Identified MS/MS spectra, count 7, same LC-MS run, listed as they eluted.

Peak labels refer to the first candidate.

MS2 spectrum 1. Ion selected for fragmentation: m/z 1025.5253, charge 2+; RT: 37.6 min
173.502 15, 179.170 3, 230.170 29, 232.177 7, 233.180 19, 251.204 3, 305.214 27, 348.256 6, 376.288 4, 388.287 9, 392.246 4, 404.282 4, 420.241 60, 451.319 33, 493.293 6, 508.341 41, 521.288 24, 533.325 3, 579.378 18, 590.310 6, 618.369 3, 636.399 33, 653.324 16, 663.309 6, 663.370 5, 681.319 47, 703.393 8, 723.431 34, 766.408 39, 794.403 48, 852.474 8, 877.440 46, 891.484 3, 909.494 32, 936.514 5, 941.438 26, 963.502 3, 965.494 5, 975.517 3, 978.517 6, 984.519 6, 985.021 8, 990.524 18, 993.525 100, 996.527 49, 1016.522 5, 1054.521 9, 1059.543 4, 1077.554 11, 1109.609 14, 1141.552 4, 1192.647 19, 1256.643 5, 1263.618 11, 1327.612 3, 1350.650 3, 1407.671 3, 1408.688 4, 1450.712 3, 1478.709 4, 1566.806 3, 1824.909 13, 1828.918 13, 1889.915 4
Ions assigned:
y1 +K[TMTpro] 451.319
y2 +G 508.341
y3 +A 579.378
y4 +G 636.399
y5 +S 723.431
y6 +E 852.474
y7 +G 909.494
y8 +S 996.527
y9 +I 1109.609
y10 +M[Oxidation] 1256.643
b1 +[TMTpro]-D 420.241
b2 +T 521.288
b3 +C[Carbamidomethyl] 681.319
b4 +I 794.403
b5 +M[Oxidation] 941.438
b6 +I 1054.521
b7 +S 1141.552
b9 +GE 1327.612
y7-H2O 891.484
y8-H2O 978.517
y10-CH4SO 1192.647
y13-CH4SO 1566.806
b3-H2O 663.309
b5-CH4SO 877.440
b6-CH4SO 990.524
b7-CH4SO 1077.554
b9-CH4SO 1263.618
b10-CH4SO 1350.650
b11-CH4SO 1407.671
b12-CH4SO 1478.709
a1 392.246
a2 493.293
a3 653.324
a4 766.408
parent-CH4SO^2+ 993.525
parent-H2O^2+ 1016.522
tag ion 305.214
ID: [TMTpro]-DTC[Carbamidomethyl]IM[Oxidation]ISGESGAGK[TMTpro] (prob. 99%)
Backbone bonds with an ion: 13 of 13

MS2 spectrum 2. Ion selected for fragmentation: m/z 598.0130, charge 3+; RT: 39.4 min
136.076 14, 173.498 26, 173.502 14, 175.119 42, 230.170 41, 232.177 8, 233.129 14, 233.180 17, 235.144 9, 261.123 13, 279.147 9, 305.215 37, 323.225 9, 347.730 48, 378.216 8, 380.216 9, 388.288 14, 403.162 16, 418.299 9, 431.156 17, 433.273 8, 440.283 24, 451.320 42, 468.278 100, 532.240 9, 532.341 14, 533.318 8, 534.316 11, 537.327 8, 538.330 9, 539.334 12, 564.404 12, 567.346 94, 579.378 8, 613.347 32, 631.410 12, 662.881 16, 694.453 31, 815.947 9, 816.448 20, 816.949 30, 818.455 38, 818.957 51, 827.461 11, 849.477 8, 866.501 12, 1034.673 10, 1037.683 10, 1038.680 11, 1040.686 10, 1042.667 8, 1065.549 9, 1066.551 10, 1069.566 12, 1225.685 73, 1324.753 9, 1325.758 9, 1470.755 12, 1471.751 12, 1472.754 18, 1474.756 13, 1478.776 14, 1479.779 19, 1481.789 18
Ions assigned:
y1 +R 175.119
y3 +SK[TMTpro] 694.453
y3^2+ 347.730
y5 +GD 866.501
y8 +PYV 1225.685
y8^2+ 613.347
y9 +V 1324.753
y9^2+ 662.881
b1 +[TMTpro]-Y 468.278
b2 +V 567.346
b4 +PY 827.461
y5-NH3 849.477
a1 440.283
int PY-CO 233.129
int PY 261.123
int PYVGD 532.240
imm Y 136.076
tag ion 305.215
y9 isotope 1325.758
ID: [TMTpro]-YVPYVGDSK[TMTpro]R (prob. 99%)
Backbone bonds with an ion: 6 of 9

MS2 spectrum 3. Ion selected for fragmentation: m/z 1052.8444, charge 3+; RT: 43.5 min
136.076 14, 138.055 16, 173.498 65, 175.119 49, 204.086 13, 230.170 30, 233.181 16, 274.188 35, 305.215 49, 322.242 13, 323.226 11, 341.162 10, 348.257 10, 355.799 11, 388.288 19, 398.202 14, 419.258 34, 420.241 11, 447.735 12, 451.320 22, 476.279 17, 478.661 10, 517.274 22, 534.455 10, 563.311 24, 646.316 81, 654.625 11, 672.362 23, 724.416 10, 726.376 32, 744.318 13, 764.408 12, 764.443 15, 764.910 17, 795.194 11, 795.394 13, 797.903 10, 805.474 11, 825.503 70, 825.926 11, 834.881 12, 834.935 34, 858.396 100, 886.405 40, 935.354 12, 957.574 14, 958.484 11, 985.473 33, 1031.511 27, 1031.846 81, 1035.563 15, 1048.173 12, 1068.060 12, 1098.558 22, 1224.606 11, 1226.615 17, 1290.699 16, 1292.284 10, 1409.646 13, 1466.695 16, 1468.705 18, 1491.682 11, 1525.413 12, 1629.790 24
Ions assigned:
y1 +R 175.119
y2 +V 274.188
y4 +NE 517.274
y5 +E 646.316
y7 +PD 858.396
y8 +K[TMTpro] 1290.699
y11^2+ +QSY 834.935
b1 +[TMTpro]-N 419.258
b2 +G 476.279
b3 +S 563.311
b4 +Y 726.376
b5 +C[Carbamidomethyl] 886.405
b6 +V 985.473
b7 +L 1098.558
b8 +Q 1226.615
y6-NH3 744.318
y11-H2O^2+ 825.926
parent-CH4SO^3+ 1031.511
imm Y 136.076
tag ion 305.215
parent-CH4SO^3+ isotope 1031.846
ID: [TMTpro]-NGSYC[Carbamidomethyl]VLQM[Oxidation]DQSYK[TMTpro]PDENEVR (prob. 99%)
Backbone bonds with an ion: 15 of 20

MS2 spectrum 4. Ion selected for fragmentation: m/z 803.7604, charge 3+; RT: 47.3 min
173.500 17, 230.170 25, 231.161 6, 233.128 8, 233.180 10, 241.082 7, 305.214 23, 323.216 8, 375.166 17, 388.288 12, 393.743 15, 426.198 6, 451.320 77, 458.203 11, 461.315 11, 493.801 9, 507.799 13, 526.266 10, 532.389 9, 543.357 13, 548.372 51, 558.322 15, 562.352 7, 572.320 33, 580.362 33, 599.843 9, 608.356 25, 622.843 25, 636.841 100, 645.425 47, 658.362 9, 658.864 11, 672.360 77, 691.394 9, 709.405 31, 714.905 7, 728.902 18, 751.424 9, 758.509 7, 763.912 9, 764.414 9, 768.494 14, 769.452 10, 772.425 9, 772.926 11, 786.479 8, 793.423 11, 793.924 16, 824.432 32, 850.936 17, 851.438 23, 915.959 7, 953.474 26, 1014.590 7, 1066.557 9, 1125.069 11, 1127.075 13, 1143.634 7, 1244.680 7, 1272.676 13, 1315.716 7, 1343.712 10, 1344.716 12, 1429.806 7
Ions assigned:
y1 +K[TMTpro] 451.320
y2 +E 580.362
y3 +E 709.405
y4 +D 824.432
y5 +E 953.474
y6 +L 1066.557
b1 +[TMTpro]-R 461.315
b1^2+ 231.161
b4 +VPE 786.479
b4^2+ 393.743
b6 +VE 1014.590
b6^2+ 507.799
b7 +E 1143.634
b7^2+ 572.320
b8 +E 1272.676
b8^2+ 636.841
b9 +A 1343.712
b9^2+ 672.360
b10^2+ +L 728.902
b11^2+ +E 793.423
b12^2+ +D 850.936
y2-H2O 562.352
y3-H2O 691.394
b2-NH3 543.357
b4-NH3 769.452
a2 532.389
a8 1244.680
a9 1315.716
tag ion 305.214
b11^2+ isotope 793.924
b12^2+ isotope 851.438
b9 isotope 1344.716
ID: [TMTpro]-RVPEVEEEALEDEEK[TMTpro] (prob. 99%)
Backbone bonds with an ion: 11 of 14

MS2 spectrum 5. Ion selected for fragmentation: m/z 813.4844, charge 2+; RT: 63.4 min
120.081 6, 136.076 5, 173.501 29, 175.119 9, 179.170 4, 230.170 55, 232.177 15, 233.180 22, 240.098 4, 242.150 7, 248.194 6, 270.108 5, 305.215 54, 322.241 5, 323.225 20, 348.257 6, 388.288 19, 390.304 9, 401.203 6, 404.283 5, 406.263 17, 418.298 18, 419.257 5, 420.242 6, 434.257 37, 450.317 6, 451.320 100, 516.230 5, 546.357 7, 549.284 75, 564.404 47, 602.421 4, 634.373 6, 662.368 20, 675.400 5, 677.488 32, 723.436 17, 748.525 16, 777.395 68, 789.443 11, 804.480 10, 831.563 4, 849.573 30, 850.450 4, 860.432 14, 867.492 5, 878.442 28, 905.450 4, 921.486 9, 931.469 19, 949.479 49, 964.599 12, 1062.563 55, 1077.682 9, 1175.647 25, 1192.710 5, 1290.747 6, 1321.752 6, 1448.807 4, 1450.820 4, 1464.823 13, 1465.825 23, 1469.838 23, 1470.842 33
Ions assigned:
y1 +K[TMTpro] 451.320
y2 +L 564.404
y3 +L 677.488
y4 +A 748.525
y5 +T 849.573
y6 +D 964.599
y7 +I 1077.682
y8 +D 1192.710
b1 +[TMTpro]-E 434.257
b2 +D 549.284
b3 +I 662.368
b4 +D 777.395
b5 +T 878.442
b6 +A 949.479
b7 +L 1062.563
b8 +L 1175.647
y5-H2O 831.563
b5-H2O 860.432
b6-H2O 931.469
a1 406.263
a3 634.373
a5 850.450
a6 921.486
parent-H2O^2+ 804.480
int IDTA 401.203
tag ion 305.215
ID: [TMTpro]-EDIDTALLK[TMTpro] (prob. 99%)
Backbone bonds with an ion: 8 of 8

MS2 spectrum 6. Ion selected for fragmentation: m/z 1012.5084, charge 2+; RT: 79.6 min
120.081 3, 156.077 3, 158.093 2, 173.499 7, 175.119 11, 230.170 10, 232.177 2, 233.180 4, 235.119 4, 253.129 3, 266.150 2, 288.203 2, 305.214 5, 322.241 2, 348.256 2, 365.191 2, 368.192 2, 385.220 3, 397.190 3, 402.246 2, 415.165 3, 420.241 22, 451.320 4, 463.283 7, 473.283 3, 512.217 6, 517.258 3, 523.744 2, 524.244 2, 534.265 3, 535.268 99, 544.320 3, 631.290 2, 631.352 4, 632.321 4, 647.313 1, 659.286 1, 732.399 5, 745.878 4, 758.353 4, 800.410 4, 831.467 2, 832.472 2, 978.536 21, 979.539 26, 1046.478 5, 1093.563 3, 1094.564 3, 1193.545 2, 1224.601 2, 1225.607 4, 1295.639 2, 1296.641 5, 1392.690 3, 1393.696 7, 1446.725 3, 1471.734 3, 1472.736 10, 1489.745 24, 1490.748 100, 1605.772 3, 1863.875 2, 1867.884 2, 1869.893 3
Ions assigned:
y1 +R 175.119
y2 +L 288.203
y3 +N 402.246
y4 +A 473.283
y5 +A 544.320
y6 +S 631.352
y7 +T 732.399
y8 +V 831.467
y9 +F 978.536
y10 +D 1093.563
y11 +M 1224.601
y12 +A 1295.639
y13 +P 1392.690
y14 +P 1489.745
b1 +[TMTpro]-D 420.241
b2 +D 535.268
b3 +P 632.321
b5 +PA 800.410
b7 +MD 1046.478
b8 +F 1193.545
y1-NH3 158.093
y3-NH3 385.220
y14-H2O 1471.734
b2-H2O 517.258
int PPA 266.150
int PPAM 397.190
int PAMD 415.165
int PPAMD 512.217
int PPAMDF 659.286
imm F 120.081
tag ion 305.214
y8 isotope 832.472
y10 isotope 1094.564
ID: [TMTpro]-DDPPAMDFVTSAANLR (prob. 99%)
Backbone bonds with an ion: 15 of 15

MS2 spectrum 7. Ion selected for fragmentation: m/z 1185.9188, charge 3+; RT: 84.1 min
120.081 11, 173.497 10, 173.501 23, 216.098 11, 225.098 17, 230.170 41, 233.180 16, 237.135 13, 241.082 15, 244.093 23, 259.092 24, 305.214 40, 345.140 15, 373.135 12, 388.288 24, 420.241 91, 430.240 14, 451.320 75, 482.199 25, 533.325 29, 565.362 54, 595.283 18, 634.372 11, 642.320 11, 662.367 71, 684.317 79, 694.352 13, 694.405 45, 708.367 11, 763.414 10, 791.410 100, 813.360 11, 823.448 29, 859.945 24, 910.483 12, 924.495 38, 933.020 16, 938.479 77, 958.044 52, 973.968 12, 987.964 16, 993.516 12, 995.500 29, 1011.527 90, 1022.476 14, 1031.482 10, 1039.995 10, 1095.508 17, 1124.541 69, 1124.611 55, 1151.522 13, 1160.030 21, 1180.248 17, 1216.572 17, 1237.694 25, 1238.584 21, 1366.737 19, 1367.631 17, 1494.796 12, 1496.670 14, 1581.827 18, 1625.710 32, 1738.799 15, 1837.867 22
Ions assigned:
y1 +K[TMTpro] 451.320
y2 +N 565.362
y3 +E 694.405
y4 +E 823.448
y5 +T 924.495
y6 +S 1011.527
y7 +L 1124.611
y8 +L 1237.694
y9 +E 1366.737
y10 +Q 1494.796
y11 +S 1581.827
y12^2+ +H 859.945
b1 +[TMTpro]-D 420.241
b2 +L 533.325
b3 +E 662.367
b4 +E 791.410
b5 +F 938.479
b6 +G 995.500
b7 +E 1124.541
b8 +N 1238.584
b9 +E 1367.631
b10 +E 1496.670
b11 +E 1625.710
b12 +I 1738.799
b13 +V 1837.867
b14^2+ +H 987.964
b15^2+ +S 1031.482
b16^2+ +Q 1095.508
b17^2+ +E 1160.030
b18^2+ +L 1216.572
y6-H2O 993.516
b15-H2O^2+ 1022.476
b17-NH3^2+ 1151.522
a3 634.372
a4 763.414
a5 910.483
parent-NH3^3+ 1180.248
int SQ 216.098
int HS 225.098
int VH 237.135
int EE-H2O 241.082
int EN 244.093
int EE 259.092
int SQE 345.140
int ENE 373.135
int HSQE 482.199
imm F 120.081
tag ion 305.214
ID: [TMTpro]-DLEEFGENEEEIVHSQELLSTEENK[TMTpro] (prob. 99%)
Backbone bonds with an ion: 24 of 24

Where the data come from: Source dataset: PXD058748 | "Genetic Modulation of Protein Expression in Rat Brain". Derived from Rattus norvegicus. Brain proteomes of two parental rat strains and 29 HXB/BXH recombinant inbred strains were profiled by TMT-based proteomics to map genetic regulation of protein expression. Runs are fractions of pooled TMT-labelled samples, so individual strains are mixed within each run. Conditions of this sample: material: whole brain. Peptides were produced with trypsin as the protease. Instrument = Orbitrap Fusion; fragmentation = HCD.